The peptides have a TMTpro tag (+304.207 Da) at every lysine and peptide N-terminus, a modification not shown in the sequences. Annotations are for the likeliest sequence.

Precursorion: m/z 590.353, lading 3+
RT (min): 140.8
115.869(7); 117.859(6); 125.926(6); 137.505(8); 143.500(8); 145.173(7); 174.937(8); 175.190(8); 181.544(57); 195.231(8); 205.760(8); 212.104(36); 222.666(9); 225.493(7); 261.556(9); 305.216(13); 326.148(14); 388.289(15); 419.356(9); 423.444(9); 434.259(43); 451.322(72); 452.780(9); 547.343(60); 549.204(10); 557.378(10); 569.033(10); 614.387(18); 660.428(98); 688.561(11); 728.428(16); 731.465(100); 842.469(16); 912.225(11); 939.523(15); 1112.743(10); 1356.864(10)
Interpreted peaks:
y1: 451.32
y2: 614.39
y3: 728.43
y4: 842.47
y5: 939.52
b1: 434.26
b2: 547.34
b3: 660.43
b4: 731.47
int PN: 212.10
int PNN: 326.15
tag ion: 305.22
Top candidate: ELLAVPNNYK - 0.99
Formula: C69[13C]14H135N15[15N]4O22 | Taxon: Mus musculus

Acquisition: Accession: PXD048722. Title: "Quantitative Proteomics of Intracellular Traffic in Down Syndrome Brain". This one is from Mus musculus. The sample: strain: Ts65Dn x B6C3F1 offspring; material: cerebral cortex synaptic fraction; extract: Triton-insoluble synaptic fraction. Cleaved with trypsin. The instrument was Orbitrap Fusion.